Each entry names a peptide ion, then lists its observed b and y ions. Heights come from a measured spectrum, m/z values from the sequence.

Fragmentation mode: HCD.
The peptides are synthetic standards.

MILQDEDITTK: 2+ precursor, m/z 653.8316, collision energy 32
245.132 <100> b2
1062.531 <86> y9
821.389 <73> y7
949.447 <44> y8
349.208 <40> y3
147.113 <31> y1
462.292 <22> y4
706.362 <20> y6
248.160 <16> y2
577.319 <15> y5
358.216 <12> b3
531.769 <9> y9 2+
1175.615 <6> y10
475.227 <5> y8 2+
845.371 <2> b7

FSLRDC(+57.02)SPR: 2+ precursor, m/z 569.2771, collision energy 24
619.320 <100> b5
519.234 <100> y4
866.383 <15> b7
634.261 <13> y5
175.119 <10> y1
272.172 <10> y2
235.108 <4> b2
452.227 <4> y7 2+
504.293 <4> b4
359.204 <3> y3

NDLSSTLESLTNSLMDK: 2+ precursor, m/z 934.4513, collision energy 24
1137.546 <100> y10
1008.503 <97> y9
343.161 <67> b3
808.387 <64> y7
1250.630 <57> y11
921.471 <43> y8
430.193 <41> b4
1525.741 <37> y14
1438.709 <33> y13
1351.677 <33> y12
230.077 <32> b2
393.180 <32> y3
707.339 <30> y6
860.400 <28> b8
819.916 <26> y15 2+
262.140 <26> y2
731.357 <24> b7
593.296 <21> y5
618.273 <13> b6
1161.563 <9> b11
147.113 <8> y1
947.432 <8> b9
506.264 <7> y4

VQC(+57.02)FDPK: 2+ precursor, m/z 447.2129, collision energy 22
244.166 <100> y2
666.292 <66> y5
228.134 <31> b2
650.260 <27> b5
794.350 <12> y6
388.165 <12> b3
397.679 <9> y6 2+
506.261 <6> y4
147.113 <2> y1
359.193 <2> y3
535.233 <1> b4

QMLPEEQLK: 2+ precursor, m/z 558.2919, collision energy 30
743.393 <100> y6
372.200 <52> y6 2+
856.477 <26> y7
260.106 <17> b2
373.190 <12> b3
517.298 <9> y4
646.341 <9> y5
147.113 <6> y1
428.742 <5> y7 2+
260.197 <4> y2
388.255 <4> y3
987.518 <4> y8

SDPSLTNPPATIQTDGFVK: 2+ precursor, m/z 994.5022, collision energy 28
1273.679 <100> y12
715.326 <26> b7
893.473 <24> y17 2+
637.343 <23> y12 2+
1176.626 <17> y11
601.283 <16> b6
1387.722 <16> y13
1488.769 <12> y14
500.235 <11> b5
794.404 <7> y7
812.378 <5> b8
1008.536 <4> y9
387.151 <4> b4
907.488 <4> y8
666.346 <3> y6
450.271 <3> y4
1079.573 <2> y10
300.119 <2> b3
147.113 <2> y1
694.364 <2> y13 2+
801.430 <1> y15 2+
246.181 <1> y2
980.468 <1> b10
588.817 <1> y11 2+
1601.853 <1> y15
1081.516 <1> b11

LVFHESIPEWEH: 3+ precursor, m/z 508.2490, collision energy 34
156.077 <100> y1
349.151 <93> y5 2+
697.294 <63> y5
713.362 <48> b6
471.199 <40> y3
600.241 <27> y4
626.330 <20> b5
213.160 <16> b2
497.287 <13> b4
826.446 <4> b7
449.209 <4> y7 2+
357.184 <4> b6 2+
1026.453 <3> y8
897.410 <3> y7
655.794 <2> y10 2+
313.668 <1> b5 2+
360.228 <1> b3
705.328 <1> y11 2+
249.147 <1> b4 2+

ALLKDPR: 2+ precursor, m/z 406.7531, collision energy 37
272.172 <100> y2
175.119 <20> y1
628.378 <13> y5
515.294 <12> y4
185.128 <11> b2
387.199 <5> y3
258.150 <2> y4 2+
541.334 <2> b5
314.692 <2> y5 2+
741.462 <1> y6
298.213 <1> b3

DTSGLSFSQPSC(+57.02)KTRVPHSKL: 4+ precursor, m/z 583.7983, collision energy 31
705.388 <100> y12 2+
812.933 <41> y14 2+
620.325 <41> y16 3+
929.983 <32> y16 2+
217.082 <29> b2
706.037 <27> y19 3+
886.467 <18> y15 2+
677.026 <13> y18 3+
470.594 <11> y12 3+
591.314 <10> y15 3+
658.019 <10> y17 3+
132.102 <9> y1
542.291 <8> y14 3+
656.861 <7> y11 2+
581.341 <7> y5
474.219 <6> b5
260.197 <6> y2
347.229 <5> y3
769.417 <5> y13 2+
361.135 <5> b4
613.345 <3> y10 2+
986.525 <2> y17 2+
533.330 <2> y9 2+

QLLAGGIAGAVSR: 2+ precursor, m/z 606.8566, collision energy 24
787.442 <100> y9
858.479 <79> y10
560.315 <76> y6
242.150 <67> b2
971.563 <65> y11
355.234 <54> b3
489.278 <43> y5
730.421 <30> y8
426.271 <21> b4
673.399 <14> y7
486.285 <14> y11 2+
262.151 <12> y2
361.219 <9> y3
429.743 <8> y10 2+
653.398 <7> b7
432.257 <6> y4
483.293 <6> b5
540.314 <5> b6
724.435 <4> b8
542.827 <3> y12 2+
175.119 <3> y1
1084.647 <2> y12
394.225 <1> y9 2+
951.562 <1> b11
852.494 <1> b10
781.457 <1> b9
365.714 <1> y8 2+
1038.594 <1> b12

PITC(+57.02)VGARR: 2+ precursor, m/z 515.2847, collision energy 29
175.119 <100> y1
410.216 <79> y7 2+
819.425 <65> y7
211.144 <58> b2
855.451 <50> b8
466.758 <46> y8 2+
459.279 <24> y4
718.378 <20> y6
312.192 <12> b3
472.222 <9> b4
359.693 <7> y6 2+

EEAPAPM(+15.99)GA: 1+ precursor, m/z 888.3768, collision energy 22
391.165 <100> y4
559.254 <95> y6
630.292 <23> y7
742.308 <8> b7
498.219 <4> b5
799.329 <2> b8
462.202 <2> y5
595.272 <1> b6
330.130 <1> b3